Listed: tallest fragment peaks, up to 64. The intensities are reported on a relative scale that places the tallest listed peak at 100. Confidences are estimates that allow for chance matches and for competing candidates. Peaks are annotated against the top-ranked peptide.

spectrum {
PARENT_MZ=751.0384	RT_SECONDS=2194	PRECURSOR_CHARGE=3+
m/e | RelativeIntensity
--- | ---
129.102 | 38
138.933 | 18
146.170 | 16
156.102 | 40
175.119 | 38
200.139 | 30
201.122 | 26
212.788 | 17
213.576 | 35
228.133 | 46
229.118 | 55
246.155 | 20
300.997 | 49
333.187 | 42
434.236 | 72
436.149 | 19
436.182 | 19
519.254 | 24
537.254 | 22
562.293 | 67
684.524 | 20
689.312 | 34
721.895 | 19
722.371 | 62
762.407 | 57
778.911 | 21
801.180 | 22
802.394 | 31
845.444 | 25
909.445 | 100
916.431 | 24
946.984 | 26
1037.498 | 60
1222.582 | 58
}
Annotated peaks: 175.119 = y1 +R, 246.155 = y2 +A, 333.187 = y3 +S, 434.236 = y4 +T, 562.293 = y5 +Q, 762.407 = y6 +K(+72.02), 909.445 = y7 +M(+15.99), 1037.498 = y8 +Q, 519.254 = y8++, 1222.582 = y10 +NA, 229.118 = b2 +LD, 689.312 = b7, 802.394 = b8 +I, 916.431 = b9 +N, 845.444 = y7-CH4SO, 201.122 = a2, 200.139 = internal IN-CO, 228.133 = internal IN
Rank 1: LDSSASQININAQM(+15.99)K(+72.02)QTSAR, more likely than not
Precursor neutral mass: 2250.093 Da

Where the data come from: The sample analysed here came from Frankliniella sp. BIOUG14947-G11. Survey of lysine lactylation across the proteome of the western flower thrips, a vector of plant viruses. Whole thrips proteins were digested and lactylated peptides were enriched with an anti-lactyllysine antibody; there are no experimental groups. Recorded for this sample: material: whole insect; extract: anti-lactyllysine immunoaffinity enrichment. Proteins were cut into peptides with trypsin. Setup: Q Exactive HF, HCD.